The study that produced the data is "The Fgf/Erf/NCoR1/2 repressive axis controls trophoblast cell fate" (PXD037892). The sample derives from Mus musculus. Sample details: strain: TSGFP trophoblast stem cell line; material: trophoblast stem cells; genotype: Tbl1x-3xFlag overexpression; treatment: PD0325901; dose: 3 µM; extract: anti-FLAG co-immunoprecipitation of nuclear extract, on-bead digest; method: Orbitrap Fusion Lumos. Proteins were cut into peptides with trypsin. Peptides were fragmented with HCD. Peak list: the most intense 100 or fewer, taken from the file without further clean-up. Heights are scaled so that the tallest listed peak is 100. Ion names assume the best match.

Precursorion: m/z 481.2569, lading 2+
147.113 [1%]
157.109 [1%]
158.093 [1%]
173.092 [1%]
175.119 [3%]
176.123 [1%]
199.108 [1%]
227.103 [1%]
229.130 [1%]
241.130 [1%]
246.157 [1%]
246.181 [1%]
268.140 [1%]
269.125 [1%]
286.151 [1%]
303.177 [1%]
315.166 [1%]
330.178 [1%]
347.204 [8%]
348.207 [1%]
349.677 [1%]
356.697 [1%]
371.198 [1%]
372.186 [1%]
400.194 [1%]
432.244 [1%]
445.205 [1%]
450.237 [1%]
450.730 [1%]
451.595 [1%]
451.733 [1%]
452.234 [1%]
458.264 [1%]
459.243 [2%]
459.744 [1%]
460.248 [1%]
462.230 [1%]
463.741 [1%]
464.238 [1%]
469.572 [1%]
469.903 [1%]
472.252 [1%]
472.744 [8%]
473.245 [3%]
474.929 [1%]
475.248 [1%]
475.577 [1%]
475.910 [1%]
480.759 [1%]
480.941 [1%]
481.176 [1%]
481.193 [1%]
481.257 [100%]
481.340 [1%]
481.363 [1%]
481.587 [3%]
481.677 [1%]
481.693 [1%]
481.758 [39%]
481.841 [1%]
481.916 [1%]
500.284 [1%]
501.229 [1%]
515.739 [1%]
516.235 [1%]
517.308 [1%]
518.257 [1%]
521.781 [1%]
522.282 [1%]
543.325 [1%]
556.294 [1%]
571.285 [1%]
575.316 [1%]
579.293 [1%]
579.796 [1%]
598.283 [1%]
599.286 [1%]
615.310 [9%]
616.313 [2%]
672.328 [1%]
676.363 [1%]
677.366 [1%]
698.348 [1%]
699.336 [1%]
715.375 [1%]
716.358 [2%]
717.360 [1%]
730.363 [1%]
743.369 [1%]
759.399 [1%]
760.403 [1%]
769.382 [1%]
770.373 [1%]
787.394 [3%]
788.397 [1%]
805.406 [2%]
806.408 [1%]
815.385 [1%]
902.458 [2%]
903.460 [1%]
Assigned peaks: y1+ 175.119; y2+ 246.157; y3+ 347.204; y4+ 462.230; y5+ 575.316; y6+ 676.363; y7+ 805.406; b2+ 286.151; b4+ 500.284; b5+ 615.310; b6+ 716.358; b7+ 787.394; y1-H2O+ 157.109; y1-NH3+ 158.093; y2-NH3+ 229.130; y3-NH3+ 330.178; y4-NH3+ 445.205; b2-H2O+ 268.140; b2-NH3+ 269.125; b5-NH3+ 598.283; b6-H2O+ 698.348; b6-NH3+ 699.336; b6-H2O++ 349.677; b7-H2O+ 769.382; b7-NH3+ 770.373; a7+ 759.399; precursor-H2O++ 472.252; precursor-NH3++ 472.744; precursor++ 481.257; int TA 173.092; y1+ iso1 176.123; y3+ iso1 348.207; precursor-NH3++ iso1 473.245; b5-NH3+ iso1 599.286; b5+ iso1 616.313; y6+ iso1 677.366; b6+ iso1 717.360; a7+ iso1 760.403; b7+ iso1 788.397; y7+ iso1 806.408
Shortlist: {"RETLDTAR": "99%"}
Modified residues: none
Formula: C38H68N14O15
Precursor mass error: +0.4 ppm
Bond coverage: 7 of 7
Protein: Scm-like with four MBT domains protein 2 (Sfmbt2, Q5DTW2)
Species: Mus musculus
Neutral mass: 960.499 Da
Order taken from the database: none